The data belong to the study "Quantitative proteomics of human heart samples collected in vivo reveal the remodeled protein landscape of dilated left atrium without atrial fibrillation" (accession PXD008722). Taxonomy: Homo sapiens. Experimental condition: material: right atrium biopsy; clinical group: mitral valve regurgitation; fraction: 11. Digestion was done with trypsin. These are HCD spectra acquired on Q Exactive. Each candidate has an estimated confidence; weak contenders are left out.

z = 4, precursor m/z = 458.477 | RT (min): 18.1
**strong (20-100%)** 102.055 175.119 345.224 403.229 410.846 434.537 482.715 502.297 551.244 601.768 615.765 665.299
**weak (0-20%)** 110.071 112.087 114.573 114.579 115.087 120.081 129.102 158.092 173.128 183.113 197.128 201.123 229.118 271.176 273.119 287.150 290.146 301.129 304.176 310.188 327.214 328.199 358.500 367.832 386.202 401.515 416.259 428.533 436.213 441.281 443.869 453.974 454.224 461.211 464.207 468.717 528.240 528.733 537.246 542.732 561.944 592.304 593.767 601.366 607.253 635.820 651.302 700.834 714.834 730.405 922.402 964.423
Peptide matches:
* FRC(+57.02)PSC(+57.02)RHEVVLDR: 99%
Formula: C76H123N27O22S2
Precursor neutral mass: 1829.879 Da
Peaks accounted for: E immonium (102.06), H immonium (110.07), R-NH3 immonium (112.09), F immonium (120.08), y1-NH3 (158.09), y1 (175.12), int(EV-CO) (201.12), int(EV) (229.12), y2-NH3 (273.12), b2-NH3 (287.15), y2 (290.15), b2 (304.18), b8³⁺ (367.83), y3-NH3 (386.20), y3 (403.23), b9³⁺ (410.85), a3 (436.21), b10³⁺ (443.87), p-H2O⁴⁺ (453.97), p-NH3⁴⁺ (454.22), b3 (464.21), b7²⁺ (482.72), y4 (502.30), b8-NH3²⁺ (542.73), b8²⁺ (551.24), y13³⁺ (561.94), y9²⁺ (592.30), y5 (601.37), b9-NH3²⁺ (607.25), b9²⁺ (615.77), y10²⁺ (635.82), b10²⁺ (665.30), b11²⁺ (714.83), y6 (730.41), b7 (964.42)